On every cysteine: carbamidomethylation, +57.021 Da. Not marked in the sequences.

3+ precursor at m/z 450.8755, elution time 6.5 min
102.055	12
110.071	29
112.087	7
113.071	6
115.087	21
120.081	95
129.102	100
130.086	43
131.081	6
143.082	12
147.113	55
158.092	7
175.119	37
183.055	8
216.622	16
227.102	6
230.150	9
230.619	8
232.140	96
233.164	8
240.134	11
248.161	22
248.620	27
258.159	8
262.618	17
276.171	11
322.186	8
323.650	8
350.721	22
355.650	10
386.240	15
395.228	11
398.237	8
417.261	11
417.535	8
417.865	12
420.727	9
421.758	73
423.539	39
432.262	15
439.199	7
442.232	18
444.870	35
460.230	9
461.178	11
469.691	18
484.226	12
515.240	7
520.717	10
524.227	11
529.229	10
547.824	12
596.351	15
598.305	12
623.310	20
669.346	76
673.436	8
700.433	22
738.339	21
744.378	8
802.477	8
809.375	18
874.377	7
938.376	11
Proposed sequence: EKM[Oxidation]HADNNFTK [0.99]
Precursor mass error: +0.9 ppm
Bond coverage: 6 of 10
Species: Homo sapiens
Measured neutral mass: 1349.605 Da
Fragment matches:
102.055	12 [a1]
110.071	29 [immonium H]
112.087	7 [none]
113.071	6 [none]
115.087	21 [none]
120.081	95 [immonium F]
129.102	100 [y1-18]
130.086	43 [y1-17]
131.081	6 [none]
143.082	12 [none]
147.113	55 [y1]
158.092	7 [none]
175.119	37 [none]
183.055	8 [none]
216.622	16 [none]
227.102	6 [none]
230.150	9 [a2]
230.619	8 [none]
232.140	96 [none]
233.164	8 [none]
240.134	11 [b2-18]
248.161	22 [y2]
248.620	27 [none]
258.159	8 [none]
262.618	17 [b4-18^2]
276.171	11 [none]
322.186	8 [none]
323.650	8 [none]
350.721	22 [none]
355.650	10 [b6-18^2]
386.240	15 [none]
395.228	11 [y3]
398.237	8 [none]
417.261	11 [none]
417.535	8 [none]
417.865	12 [none]
420.727	9 [none]
421.758	73 [none]
423.539	39 [none]
432.262	15 [none]
439.199	7 [none]
442.232	18 [none]
444.870	35 [prec-18^3]
460.230	9 [none]
461.178	11 [none]
469.691	18 [b8-18^2]
484.226	12 [none]
515.240	7 [none]
520.717	10 [none]
524.227	11 [b4-18]
529.229	10 [none]
547.824	12 [none]
596.351	15 [none]
598.305	12 [none]
623.310	20 [y5]
669.346	76 [none]
673.436	8 [none]
700.433	22 [none]
738.339	21 [y6]
744.378	8 [none]
802.477	8 [none]
809.375	18 [y7]
874.377	7 [none]
938.376	11 [b8-18]

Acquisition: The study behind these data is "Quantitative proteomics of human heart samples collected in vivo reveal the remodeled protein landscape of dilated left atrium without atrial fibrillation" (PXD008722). Organism of origin: Homo sapiens. Recorded for this sample: material: right atrium biopsy; clinical group: mitral valve regurgitation; fraction: 1. Enzyme: trypsin. Instrument: Q Exactive; fragmentation: HCD.